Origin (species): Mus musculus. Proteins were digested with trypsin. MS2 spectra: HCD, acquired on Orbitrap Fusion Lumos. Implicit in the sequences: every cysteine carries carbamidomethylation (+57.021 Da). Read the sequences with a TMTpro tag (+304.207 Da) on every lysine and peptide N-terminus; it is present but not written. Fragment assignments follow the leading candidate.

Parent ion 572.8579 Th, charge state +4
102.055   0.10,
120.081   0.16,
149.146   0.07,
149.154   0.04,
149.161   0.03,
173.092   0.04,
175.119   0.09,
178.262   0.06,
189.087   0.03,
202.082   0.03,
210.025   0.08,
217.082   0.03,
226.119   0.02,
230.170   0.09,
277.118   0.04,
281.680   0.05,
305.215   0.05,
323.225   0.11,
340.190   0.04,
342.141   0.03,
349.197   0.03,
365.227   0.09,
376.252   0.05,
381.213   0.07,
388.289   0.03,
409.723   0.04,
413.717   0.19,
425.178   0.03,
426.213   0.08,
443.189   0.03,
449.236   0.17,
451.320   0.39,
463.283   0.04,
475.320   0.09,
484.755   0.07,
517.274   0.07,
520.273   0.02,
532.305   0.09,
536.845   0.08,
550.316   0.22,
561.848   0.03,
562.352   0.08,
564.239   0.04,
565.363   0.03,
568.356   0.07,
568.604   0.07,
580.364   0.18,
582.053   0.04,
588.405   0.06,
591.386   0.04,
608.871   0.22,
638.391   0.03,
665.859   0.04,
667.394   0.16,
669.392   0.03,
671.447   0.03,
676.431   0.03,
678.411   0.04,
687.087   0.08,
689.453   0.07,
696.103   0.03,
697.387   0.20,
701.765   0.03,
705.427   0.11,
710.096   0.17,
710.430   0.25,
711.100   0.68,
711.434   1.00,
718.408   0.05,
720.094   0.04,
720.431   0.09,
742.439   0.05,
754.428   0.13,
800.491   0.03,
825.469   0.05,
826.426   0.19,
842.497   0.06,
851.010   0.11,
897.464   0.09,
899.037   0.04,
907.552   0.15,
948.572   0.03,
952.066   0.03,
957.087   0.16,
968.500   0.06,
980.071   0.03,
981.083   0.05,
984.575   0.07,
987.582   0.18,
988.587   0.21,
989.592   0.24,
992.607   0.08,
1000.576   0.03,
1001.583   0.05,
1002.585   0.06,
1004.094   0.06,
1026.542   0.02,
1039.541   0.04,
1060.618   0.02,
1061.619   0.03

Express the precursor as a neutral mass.
Neutral mass: 2287.402 Da; formula: (m/z − 1.00728) × 4.

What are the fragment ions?
y_1 +R (175.119); y_5 (517.274); y_9^2 (608.871); y_12^2 +VQR (800.491); y_13^2 +T (851.010); y_14^2 +I (907.552); y_15^2 +V (957.087); y_15^3 (638.391); b_1 +A (376.252); b_2 +V (475.320); b_3 +I (588.405); b_4 +T (689.453); b_7^2 +VQR (536.845); b_11^3 (591.386); b_14^3 +PAS (676.431); y_10-NH3^2 (678.411); y_11-NH3^2 (742.439); y_13-NH3^2 (842.497); y_14-NH3^2 (899.037); y_15-NH3^2 (948.572); b_4-H2O (671.447); p-H2O^4 (568.356); p-NH3^4 (568.604); whole tag (305.215)

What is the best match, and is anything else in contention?
  AVITVQRPGKIPASSR: 99%

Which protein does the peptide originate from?
Laminin subunit beta-1 (Lamb1, P02469), residues 627 to 642.

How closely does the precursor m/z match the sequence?
That is an error of +1.7 ppm, since the calculated m/z is 572.8569.

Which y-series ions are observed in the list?
y1, y5, y9, y12, y13, y14 and y15.